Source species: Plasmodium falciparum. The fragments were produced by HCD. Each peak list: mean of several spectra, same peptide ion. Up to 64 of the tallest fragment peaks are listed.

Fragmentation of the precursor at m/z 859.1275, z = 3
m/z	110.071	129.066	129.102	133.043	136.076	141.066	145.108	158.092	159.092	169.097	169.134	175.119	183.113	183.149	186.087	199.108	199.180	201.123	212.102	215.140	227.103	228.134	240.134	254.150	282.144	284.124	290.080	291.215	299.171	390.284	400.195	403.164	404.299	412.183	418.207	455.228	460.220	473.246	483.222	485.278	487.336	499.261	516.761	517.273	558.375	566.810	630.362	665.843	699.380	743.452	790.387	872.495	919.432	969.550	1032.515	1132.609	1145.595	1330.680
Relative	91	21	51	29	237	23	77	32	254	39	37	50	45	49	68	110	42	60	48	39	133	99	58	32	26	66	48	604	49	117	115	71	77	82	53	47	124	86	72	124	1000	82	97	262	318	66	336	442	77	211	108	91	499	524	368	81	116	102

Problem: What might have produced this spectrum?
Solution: [iTRAQ4plex]-DGTVLC[Carbamidomethyl]ELINALYPEGQAPVK[iTRAQ4plex] [near certain, 99%]

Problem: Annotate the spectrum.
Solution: {"y1": 291.22, "y2": 390.28, "y3": 487.34, "y4": 558.38, "y6": 743.45, "y7": 872.50, "y8": 969.55, "y8++": 485.28, "y9": 1132.61, "y9++": 566.81, "b3": 418.21, "b4": 517.27, "b5": 630.36, "b6": 790.39, "b7": 919.43, "b8": 1032.52, "b9": 1145.60, "b11": 1330.68, "b3-H2O": 400.20, "b4-H2O": 499.26, "internal NA-CO": 158.09, "internal AP": 169.10, "internal TV-H2O": 183.11, "internal NA": 186.09, "internal PE-CO": 199.11, "internal TV": 201.12, "internal PE": 227.10, "internal IN": 228.13, "internal PEG": 284.12, "internal C[Carbamidomethyl]E": 290.08, "internal INA": 299.17, "internal LC[Carbamidomethyl]E": 403.16, "internal PEGQ": 412.18, "internal PEGQA": 483.22, "imm. C(cam)": 133.04, "imm. Y": 136.08, "cleaved tag": 145.11}